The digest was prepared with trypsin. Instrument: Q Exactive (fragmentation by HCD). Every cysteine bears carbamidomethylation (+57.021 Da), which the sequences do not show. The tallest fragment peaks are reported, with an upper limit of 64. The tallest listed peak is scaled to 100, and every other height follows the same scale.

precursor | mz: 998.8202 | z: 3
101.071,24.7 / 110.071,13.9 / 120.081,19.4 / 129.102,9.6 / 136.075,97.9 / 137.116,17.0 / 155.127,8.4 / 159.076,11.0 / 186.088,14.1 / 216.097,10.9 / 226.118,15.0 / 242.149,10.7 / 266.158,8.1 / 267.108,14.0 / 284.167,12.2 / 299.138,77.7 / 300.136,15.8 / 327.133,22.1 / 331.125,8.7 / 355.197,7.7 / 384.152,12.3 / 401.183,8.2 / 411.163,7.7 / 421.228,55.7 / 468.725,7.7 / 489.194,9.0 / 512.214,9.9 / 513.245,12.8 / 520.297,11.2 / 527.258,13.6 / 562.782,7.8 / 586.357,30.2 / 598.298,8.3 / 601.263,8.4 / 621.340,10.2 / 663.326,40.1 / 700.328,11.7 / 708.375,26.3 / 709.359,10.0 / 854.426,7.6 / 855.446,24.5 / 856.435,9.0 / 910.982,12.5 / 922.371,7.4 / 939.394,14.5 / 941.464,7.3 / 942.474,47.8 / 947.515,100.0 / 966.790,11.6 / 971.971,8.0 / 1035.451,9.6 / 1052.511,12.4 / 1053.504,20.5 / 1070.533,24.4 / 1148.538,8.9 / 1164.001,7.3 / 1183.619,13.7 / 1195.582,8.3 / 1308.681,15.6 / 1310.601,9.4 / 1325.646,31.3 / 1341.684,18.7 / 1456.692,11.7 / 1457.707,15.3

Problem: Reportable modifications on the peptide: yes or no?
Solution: Yes. Modification(s): a heavy SILAC label on K27.

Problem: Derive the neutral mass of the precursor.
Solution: Neutral mass = 3 × (m/z − 1.00728) = 2993.439 Da.

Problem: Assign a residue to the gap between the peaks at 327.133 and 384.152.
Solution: Gap 57.019: glycine (G), residue mass 57.021.

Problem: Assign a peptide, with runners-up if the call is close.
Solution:
* YYGQNGQQILSASQDGTLQSFSTVHEK[+8.0142] - almost certain, 99%

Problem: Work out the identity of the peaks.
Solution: immonium Q (101.071), immonium H (110.071), immonium F (120.081), immonium Y (136.075), y1-H2O (137.116), y1 (155.127), internal-SA (159.076), internal-GQ (186.088), internal-SQ (216.097), internal-QI (242.149), y2-H2O (266.158), internal-HE (267.108), y2 (284.167), a2 (299.138), b2 (327.133), internal-SQD (331.125), b3 (384.152), y3 (421.228), b4 (512.214), y4 (520.297), y9-NH3++ (527.258), y5 (621.340), y6 (708.375), y7 (855.446), b8-NH3 (922.371), b8 (939.394), y8 (942.474), y18++ (971.971), b9-NH3 (1035.451), y9-H2O (1052.511), y9-NH3 (1053.504), y9 (1070.533), b10-NH3 (1148.538), y10 (1183.619), y25-H2O++ (1325.646), y12 (1341.684)

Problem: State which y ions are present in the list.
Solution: y1, y2, y3, y4, y5, y6, y7, y8, y9, y10, y12 and y18.

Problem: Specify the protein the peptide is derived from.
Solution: WD repeat-containing protein 36 (WDR36, Q8NI36), residues 331 to 357.

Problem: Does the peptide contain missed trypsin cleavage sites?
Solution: None were missed.